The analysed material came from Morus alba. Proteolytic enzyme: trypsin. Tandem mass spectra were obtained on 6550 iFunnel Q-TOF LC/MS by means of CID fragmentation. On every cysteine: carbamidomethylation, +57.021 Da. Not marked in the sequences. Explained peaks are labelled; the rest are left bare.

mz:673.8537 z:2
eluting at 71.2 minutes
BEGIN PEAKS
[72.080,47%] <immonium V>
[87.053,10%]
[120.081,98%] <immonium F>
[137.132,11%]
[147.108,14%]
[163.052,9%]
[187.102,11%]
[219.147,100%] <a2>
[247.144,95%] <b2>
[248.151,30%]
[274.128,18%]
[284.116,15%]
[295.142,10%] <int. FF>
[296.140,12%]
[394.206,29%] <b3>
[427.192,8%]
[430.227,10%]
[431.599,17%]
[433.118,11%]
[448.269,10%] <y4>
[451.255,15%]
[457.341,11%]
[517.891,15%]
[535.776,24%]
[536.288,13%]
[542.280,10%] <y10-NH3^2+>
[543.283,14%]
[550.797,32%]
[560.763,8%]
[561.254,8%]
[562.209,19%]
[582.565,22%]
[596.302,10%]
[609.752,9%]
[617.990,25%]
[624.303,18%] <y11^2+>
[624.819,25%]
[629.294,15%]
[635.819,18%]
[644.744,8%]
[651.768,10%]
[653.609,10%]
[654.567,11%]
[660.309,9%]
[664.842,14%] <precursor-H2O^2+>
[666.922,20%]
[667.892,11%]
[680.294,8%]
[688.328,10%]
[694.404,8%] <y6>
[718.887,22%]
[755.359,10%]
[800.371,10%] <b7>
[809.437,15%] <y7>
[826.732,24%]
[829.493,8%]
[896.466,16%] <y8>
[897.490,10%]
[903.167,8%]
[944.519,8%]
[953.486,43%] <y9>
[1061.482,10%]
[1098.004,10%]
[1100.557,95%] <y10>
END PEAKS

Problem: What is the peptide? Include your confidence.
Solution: VFFGSDFVTVTK
Conf.: 99%

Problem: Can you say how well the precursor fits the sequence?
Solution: A theoretical m/z of 673.8532 puts the error at +0.8 ppm.

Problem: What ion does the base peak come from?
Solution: mz=219.147; ion=a2; description=the first 2 residues (VF), charge 1+, minus CO

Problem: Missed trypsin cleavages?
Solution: Missed sites: 0.

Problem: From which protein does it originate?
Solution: NifU-like protein 4 (L484_018328, W9QGE4, Morus notabilis), residues 138 to 149.